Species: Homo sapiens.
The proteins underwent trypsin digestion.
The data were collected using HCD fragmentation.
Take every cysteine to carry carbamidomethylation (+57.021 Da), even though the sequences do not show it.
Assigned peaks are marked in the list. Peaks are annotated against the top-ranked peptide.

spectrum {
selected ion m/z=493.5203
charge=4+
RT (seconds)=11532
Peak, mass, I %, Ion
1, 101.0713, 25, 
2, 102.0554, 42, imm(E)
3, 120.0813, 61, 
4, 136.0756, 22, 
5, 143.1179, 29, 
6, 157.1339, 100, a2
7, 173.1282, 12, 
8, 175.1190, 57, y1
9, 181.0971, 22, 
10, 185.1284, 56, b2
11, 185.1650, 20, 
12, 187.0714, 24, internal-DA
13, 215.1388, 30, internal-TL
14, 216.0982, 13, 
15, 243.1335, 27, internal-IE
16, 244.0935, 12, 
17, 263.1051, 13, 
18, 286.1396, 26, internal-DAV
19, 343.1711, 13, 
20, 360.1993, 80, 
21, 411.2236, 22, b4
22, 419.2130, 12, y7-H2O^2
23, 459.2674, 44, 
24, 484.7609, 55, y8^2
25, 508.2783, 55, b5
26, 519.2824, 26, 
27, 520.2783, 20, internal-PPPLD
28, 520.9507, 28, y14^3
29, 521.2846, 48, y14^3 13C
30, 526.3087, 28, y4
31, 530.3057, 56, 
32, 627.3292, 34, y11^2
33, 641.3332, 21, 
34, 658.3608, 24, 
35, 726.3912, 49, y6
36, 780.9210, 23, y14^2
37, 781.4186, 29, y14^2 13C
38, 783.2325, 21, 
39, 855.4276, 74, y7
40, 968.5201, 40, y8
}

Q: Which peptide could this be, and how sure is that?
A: AIEPPPLDAVIEAEHTLR
Estimated confidence: confident

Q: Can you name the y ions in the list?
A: y1, y4, y6, y7, y8, y11 and y14.

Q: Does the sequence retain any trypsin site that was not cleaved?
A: No missed sites.